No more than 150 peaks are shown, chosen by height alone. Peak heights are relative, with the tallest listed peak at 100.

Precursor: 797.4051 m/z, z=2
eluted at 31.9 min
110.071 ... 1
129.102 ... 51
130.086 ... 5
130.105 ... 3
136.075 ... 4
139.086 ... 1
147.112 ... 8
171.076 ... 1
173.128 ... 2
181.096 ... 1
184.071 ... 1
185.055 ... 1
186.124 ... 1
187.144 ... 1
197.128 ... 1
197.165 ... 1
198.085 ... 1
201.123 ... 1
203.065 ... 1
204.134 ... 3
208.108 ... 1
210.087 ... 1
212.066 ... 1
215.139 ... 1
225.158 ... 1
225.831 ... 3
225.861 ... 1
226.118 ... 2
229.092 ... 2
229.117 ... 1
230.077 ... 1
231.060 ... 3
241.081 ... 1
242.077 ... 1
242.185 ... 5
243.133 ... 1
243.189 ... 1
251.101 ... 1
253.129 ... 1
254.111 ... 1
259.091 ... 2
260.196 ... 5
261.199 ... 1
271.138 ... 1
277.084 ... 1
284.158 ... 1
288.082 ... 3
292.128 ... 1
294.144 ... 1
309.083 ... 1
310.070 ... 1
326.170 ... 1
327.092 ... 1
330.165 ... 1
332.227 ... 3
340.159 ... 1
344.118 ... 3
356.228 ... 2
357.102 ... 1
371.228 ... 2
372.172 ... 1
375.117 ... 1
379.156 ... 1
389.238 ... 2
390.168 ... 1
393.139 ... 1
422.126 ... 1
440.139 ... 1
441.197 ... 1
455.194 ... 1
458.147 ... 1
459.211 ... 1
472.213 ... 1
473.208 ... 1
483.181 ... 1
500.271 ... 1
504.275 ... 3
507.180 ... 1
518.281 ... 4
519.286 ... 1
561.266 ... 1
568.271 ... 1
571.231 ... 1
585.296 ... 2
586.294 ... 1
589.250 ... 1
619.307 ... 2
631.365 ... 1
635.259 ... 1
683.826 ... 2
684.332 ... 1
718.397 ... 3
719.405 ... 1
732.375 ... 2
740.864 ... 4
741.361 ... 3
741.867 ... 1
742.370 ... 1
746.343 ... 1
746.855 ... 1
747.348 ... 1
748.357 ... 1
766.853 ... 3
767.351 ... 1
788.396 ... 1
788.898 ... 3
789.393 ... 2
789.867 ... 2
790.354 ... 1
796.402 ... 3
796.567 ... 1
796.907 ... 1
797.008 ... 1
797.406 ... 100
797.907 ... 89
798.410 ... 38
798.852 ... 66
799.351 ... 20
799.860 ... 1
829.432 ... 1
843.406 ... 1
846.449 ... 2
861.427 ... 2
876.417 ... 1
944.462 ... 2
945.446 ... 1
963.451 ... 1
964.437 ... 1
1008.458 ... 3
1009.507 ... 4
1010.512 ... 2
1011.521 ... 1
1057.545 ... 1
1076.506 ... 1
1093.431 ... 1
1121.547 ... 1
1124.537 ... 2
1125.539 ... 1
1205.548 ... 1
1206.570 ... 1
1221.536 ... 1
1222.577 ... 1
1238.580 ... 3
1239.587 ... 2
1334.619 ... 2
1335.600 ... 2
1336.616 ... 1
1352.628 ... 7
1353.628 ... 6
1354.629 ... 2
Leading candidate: IKNNDYQSIEELK, probability 99%
Elemental formula: C69H112N18O25
Error: -5.6 ppm
Intensity explained: 67%
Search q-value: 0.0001
From protein: Bromodomain-containing protein 7 (BRD7, Q9NPI1)
Species: Homo sapiens
Neutral mass: 1592.796 Da
Stretches of unproven order: none
Assignments:
y1-H2O: 129.102
y1-NH3: 130.086
y1-H2O+i: 130.105
Y immonium: 136.075
y1: 147.112
b2-NH3: 225.158
b2: 242.185
b2+i: 243.189
y2: 260.196
y2+i: 261.199
int. SIE: 330.165
int. NND: 344.118
b3: 356.228
y3-H2O: 371.228
int. IEE: 372.172
int. YQS: 379.156
y3: 389.238
int. NDY: 393.139
int. KNND: 472.213
y4-H2O: 500.271
int. NNDY: 507.180
y4: 518.281
y4+i: 519.286
b5-NH3: 568.271
b5: 585.296
b5+i: 586.294
y5: 631.365
y6: 718.397
y6+i: 719.405
y12²⁺: 740.864
y12²⁺+i: 741.361
y12²⁺+2i: 741.867
y12²⁺+3i: 742.370
b6: 748.357
parent-H2O²⁺: 788.396
parent-NH3²⁺: 788.898
parent-NH3²⁺+i: 789.393
parent²⁺: 797.406
parent²⁺+i: 797.907
parent²⁺+2i: 798.410
y7-NH3: 829.432
y7: 846.449
b7: 876.417
b8-H2O: 945.446
b8: 963.451
y8: 1009.507
y8+i: 1010.512
y8+2i: 1011.521
y9: 1124.537
y9+i: 1125.539
y10: 1238.580
y10+i: 1239.587
b11: 1334.619
y11-NH3: 1335.600
y11: 1352.628
y11+i: 1353.628
y11+2i: 1354.629

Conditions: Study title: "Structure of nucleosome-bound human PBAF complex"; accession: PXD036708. Sample from Homo sapiens. Recorded for this sample: strain: Expi293F; material: purified recombinant PBAF complex bound to acetylated nucleosome; treatment: DSS cross-linking with ADP-BeF3. Peptides were produced with trypsin as the protease. Acquisition details: instrument Q Exactive, fragmentation HCD.